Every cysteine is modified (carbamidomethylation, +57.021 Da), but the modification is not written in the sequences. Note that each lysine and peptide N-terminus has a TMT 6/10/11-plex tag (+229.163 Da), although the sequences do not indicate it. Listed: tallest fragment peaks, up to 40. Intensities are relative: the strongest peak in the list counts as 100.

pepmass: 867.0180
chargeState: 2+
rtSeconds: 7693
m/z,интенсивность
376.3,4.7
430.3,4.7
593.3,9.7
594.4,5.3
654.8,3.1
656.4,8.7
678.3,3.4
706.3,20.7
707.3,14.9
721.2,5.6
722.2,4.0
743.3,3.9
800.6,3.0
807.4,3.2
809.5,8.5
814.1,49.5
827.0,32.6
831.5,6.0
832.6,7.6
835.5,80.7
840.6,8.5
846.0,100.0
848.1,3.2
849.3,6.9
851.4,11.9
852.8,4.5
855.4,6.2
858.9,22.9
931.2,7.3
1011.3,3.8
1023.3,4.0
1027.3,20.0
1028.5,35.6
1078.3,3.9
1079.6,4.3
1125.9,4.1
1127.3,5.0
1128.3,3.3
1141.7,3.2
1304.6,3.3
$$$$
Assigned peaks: y1 at 376.3; b2 at 430.3; b3 at 593.3; b4 at 706.3; a4 at 678.3; p-NH3^2 at 858.9
First choice: AEYLPPSVASIK 0.55
Precursor neutral mass: 1732.021 Da

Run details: Organism(s): Homo sapiens. Proteolysis: trypsin. MS instrument: Orbitrap Fusion | fragmentation: CID. Low-resolution MS/MS; allow 0.5 m/z on fragment masses.